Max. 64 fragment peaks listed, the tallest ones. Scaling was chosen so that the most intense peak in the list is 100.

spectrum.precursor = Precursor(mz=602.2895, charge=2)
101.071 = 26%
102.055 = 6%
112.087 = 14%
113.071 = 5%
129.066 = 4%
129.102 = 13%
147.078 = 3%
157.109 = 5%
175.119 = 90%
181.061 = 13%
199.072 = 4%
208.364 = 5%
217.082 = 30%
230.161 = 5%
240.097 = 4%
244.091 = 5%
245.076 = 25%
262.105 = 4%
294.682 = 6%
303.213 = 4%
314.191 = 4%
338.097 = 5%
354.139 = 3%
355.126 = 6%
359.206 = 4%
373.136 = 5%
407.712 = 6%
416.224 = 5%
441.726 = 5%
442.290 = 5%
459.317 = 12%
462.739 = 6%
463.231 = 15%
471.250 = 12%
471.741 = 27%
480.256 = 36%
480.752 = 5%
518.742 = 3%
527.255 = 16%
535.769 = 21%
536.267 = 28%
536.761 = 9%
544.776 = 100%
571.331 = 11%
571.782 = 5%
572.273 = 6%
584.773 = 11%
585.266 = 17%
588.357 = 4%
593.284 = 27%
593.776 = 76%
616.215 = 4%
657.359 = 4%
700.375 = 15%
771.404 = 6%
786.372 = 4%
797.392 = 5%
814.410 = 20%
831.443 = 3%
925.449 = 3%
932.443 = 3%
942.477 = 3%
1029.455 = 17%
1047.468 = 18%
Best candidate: DEQNEEKRR
ID confidence: 99%
Mass error: +0.4 ppm
Bonds covered: 7 of 8
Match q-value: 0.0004
Organism: Homo sapiens
Neutral mass: 1202.564 Da
Order not fixed by the main ion series: K7-R8
Fragment ions: immonium Q (101.071) | immonium E (102.055) | immonium R-NH3 (112.087) | y1-H2O (157.109) | y1 (175.119) | a2 (217.082) | internal NE (244.091) | b2 (245.076) | y4(2+) (294.682) | y2-NH3 (314.191) | b3-H2O (355.126) | y5(2+) (359.206) | b3 (373.136) | y6-NH3(2+) (407.712) | y6(2+) (416.224) | y3-NH3 (442.290) | y3 (459.317) | y7-H2O(2+) (471.250) | y7-NH3(2+) (471.741) | y7(2+) (480.256) | y8-H2O(2+) (535.769) | y8-NH3(2+) (536.267) | y8(2+) (544.776) | y4-NH3 (571.331) | y4 (588.357) | precursor-H2O(2+) (593.284) | precursor-NH3(2+) (593.776) | b5 (616.215) | y5-NH3 (700.375) | y6-NH3 (814.410) | y6 (831.443) | y7-NH3 (942.477) | b8 (1029.455)

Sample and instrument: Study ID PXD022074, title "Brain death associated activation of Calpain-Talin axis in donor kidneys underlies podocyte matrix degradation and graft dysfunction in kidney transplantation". The sample comes from Homo sapiens. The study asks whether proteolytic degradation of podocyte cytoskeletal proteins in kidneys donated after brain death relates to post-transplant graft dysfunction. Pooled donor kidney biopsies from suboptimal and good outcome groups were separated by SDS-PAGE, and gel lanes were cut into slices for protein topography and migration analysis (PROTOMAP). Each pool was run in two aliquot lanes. Sample details: run type: fraction series; material: kidney cortex biopsy, pooled; fraction: gel slice 04. The protease used was trypsin. The instrument used was Q Exactive HF.